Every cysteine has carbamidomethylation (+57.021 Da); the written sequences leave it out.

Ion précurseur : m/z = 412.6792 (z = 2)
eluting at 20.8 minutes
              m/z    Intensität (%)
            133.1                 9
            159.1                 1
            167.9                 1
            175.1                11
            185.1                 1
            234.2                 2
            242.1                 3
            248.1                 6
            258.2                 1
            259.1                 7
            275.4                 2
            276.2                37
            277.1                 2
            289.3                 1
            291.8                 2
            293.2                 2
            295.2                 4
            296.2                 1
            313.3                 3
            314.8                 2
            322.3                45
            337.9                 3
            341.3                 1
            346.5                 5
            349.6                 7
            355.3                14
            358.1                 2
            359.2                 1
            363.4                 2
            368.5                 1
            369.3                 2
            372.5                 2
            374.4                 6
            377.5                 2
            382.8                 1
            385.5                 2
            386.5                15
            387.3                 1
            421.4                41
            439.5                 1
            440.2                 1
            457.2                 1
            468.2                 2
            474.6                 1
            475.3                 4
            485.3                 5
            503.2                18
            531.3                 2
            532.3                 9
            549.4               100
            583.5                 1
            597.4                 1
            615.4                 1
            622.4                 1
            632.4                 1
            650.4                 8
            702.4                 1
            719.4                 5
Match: SSTDASTR
Est. probability: 95%
Not ruled out: none in contention
Modifications: none
Elemental formula: C30H53N11O16
Calculated mass: 823.3672 Da
Cleavages seen: 3 of 7
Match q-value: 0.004
Protein match: WD repeat-containing protein 25 (WDR25, Q64LD2)
Residues: 393-400
Organism: Homo sapiens
Measured neutral mass: 823.344 Da
Residues the ladder does not order: D4-R8
Interpreted peaks: b2 or y1 (175.1), a3 (248.1), b3 or y2 (276.2), y7++ (369.3), y5-NH3 (532.3), y5 (549.4), y6 (650.4), y7-H2O (719.4)

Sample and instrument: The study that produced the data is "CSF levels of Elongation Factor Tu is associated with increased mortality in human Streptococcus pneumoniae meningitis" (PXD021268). Species: Homo sapiens. Sample conditions: material: cerebrospinal fluid; clinical group: pneumococcal meningitis; time: hospital admission, before antibiotics. Proteins were cut into peptides with trypsin. The peptide ions were fragmented by CID; the mass spectrometer was LTQ Orbitrap. MS2 resolution: low (0.5 m/z tolerance).